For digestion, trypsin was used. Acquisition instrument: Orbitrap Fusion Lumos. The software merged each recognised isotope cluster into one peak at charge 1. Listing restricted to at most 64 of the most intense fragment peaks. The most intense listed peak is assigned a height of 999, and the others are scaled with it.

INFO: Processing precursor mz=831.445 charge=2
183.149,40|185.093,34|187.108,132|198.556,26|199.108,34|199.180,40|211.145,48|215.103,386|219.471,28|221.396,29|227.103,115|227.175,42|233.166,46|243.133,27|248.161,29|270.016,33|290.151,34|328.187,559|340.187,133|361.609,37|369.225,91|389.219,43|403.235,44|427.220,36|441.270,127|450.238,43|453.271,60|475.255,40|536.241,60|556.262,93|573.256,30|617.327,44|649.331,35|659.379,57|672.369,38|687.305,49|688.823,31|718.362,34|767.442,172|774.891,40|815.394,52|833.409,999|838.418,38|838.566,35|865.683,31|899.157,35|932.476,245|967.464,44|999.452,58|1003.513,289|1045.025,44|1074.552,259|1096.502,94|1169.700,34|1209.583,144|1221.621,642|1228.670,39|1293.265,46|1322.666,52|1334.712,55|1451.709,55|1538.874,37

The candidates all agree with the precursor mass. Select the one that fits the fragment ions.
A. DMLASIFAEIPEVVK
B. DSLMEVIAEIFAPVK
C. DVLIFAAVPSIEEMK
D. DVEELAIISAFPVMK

Choice C (DVLIFAAVPSIEEMK). Matching the b and y ions to the spectrum gives 0 for A, 0 for B, 12 for C and 1 for D.

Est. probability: 0.99
Marked peaks: 833.41 is y7; 1221.62 is y11; 328.19 is b3; 215.10 is b2; 1003.51 is y9; 1074.55 is y10; 932.48 is y8; 187.11 is a2; 441.27 is b4; 556.26 is int PSIEE; 536.24 is y4; 659.38 is b6; 1334.71 is y12; 815.39 is y7-18; 687.31 is int PSIEEM; 403.24 is int IFAA; 389.22 is int FAAV; 227.18 is int LI; 199.18 is int LI-28; 427.22 is int PSIE; 649.33 is y5; 185.09 is int PS; 290.15 is int FAA; 243.13 is int IE